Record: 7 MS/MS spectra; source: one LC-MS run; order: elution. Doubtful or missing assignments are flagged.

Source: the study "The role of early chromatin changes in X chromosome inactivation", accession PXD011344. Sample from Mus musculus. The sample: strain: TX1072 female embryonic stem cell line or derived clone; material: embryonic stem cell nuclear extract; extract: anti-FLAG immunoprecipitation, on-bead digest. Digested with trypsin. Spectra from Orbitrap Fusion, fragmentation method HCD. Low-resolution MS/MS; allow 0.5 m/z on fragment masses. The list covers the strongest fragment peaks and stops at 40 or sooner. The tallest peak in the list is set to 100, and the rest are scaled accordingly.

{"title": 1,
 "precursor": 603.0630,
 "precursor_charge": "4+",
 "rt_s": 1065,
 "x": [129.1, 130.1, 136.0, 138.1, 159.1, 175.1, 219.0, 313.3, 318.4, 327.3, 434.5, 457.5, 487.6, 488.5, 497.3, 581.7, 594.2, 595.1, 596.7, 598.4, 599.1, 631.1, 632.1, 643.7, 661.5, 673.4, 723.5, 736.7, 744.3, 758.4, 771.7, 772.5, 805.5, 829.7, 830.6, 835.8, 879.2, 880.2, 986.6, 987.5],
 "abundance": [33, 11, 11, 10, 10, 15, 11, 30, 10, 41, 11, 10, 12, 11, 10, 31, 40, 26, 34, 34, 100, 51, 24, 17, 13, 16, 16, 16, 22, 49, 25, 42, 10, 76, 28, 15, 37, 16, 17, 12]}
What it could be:
- HSQYHVDGSLEKDRTLTPLGR (fairly confident, 85%)
Peaks accounted for: {"Imm-Y": 136.0, "y1": 175.1, "b5(2+) or y3-H2O": 327.3, "b7(2+)": 434.5, "y8(2+)": 457.5, "y11(2+)": 643.7, "y20(3+)": 758.4, "y15(2+)": 829.7, "y16(2+)": 879.2}

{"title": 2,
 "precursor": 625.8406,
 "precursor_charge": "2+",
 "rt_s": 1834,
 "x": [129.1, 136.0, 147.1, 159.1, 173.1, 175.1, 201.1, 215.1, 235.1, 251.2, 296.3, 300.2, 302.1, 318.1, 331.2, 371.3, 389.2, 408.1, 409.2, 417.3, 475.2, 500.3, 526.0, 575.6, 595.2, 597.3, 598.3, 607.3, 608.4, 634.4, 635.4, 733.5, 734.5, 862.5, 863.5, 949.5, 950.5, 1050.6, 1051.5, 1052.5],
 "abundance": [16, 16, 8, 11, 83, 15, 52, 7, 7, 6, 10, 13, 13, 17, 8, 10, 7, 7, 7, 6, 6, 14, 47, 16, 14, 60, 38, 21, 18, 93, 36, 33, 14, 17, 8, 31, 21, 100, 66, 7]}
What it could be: unassigned

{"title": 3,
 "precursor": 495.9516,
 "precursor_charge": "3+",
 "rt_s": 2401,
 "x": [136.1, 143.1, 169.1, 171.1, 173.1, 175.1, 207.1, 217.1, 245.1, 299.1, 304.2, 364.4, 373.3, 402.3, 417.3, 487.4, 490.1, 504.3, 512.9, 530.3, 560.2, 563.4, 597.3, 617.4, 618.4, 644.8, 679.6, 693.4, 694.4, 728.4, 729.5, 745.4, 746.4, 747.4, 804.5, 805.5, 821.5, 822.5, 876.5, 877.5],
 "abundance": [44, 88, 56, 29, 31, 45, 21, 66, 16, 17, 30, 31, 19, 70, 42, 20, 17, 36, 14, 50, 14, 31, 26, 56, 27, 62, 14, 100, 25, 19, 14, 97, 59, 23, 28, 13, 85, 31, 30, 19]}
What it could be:
- VGAAKITVQKGEER (confident, 98%)
Peaks accounted for: {"y1": 175.1, "y3(2+)": 217.1, "b4": 299.1, "y2": 304.2, "y9(2+)": 530.3, "y6-H2O": 728.4}

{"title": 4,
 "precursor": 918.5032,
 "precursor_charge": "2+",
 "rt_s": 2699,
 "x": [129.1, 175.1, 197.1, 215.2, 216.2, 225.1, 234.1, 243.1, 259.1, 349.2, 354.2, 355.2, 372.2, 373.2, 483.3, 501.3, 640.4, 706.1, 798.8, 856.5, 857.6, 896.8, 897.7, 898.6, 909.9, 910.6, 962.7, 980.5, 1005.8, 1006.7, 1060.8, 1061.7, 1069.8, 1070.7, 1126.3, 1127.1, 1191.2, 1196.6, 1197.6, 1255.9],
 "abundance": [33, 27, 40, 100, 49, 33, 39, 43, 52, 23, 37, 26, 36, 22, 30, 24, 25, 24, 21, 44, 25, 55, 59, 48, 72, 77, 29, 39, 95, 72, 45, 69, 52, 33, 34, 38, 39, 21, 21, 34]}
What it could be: unassigned

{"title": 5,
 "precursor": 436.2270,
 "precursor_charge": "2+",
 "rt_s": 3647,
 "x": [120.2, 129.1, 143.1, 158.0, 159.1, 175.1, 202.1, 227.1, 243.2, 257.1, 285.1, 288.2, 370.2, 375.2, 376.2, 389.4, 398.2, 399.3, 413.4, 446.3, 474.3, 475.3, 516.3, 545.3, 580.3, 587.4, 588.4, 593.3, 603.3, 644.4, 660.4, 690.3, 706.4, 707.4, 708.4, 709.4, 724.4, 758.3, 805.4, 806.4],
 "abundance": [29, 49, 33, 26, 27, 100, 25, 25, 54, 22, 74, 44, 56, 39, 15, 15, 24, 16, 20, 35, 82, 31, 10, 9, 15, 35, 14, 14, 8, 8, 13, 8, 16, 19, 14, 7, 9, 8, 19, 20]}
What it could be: unassigned

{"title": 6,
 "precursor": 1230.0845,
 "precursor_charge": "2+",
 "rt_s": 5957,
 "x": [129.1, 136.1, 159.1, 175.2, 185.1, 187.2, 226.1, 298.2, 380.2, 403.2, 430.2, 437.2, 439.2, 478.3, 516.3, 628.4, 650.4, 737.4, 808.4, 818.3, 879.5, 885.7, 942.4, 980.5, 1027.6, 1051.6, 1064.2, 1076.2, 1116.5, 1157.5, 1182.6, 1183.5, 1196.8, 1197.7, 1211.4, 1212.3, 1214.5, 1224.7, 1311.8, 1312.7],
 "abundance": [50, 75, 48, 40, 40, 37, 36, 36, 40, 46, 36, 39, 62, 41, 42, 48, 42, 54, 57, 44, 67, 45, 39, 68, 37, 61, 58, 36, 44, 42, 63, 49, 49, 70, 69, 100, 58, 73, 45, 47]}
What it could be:
- EPSSSSLCSIDEEHLTDIEIVR (tentative, 40%)
Peaks accounted for: {"y1": 175.2, "y4": 516.3, "y10": 1224.7}

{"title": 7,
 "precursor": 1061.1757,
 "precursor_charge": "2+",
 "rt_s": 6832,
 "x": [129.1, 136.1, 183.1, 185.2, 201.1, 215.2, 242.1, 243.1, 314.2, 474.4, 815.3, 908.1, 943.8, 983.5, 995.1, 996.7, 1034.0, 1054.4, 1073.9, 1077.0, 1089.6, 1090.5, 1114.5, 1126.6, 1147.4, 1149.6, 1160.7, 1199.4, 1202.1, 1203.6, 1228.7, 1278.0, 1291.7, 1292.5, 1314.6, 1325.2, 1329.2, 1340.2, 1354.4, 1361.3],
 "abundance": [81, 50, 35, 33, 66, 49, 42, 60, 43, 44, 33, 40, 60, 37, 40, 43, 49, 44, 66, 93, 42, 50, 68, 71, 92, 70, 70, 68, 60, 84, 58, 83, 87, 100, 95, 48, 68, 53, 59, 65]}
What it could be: no peptide assigned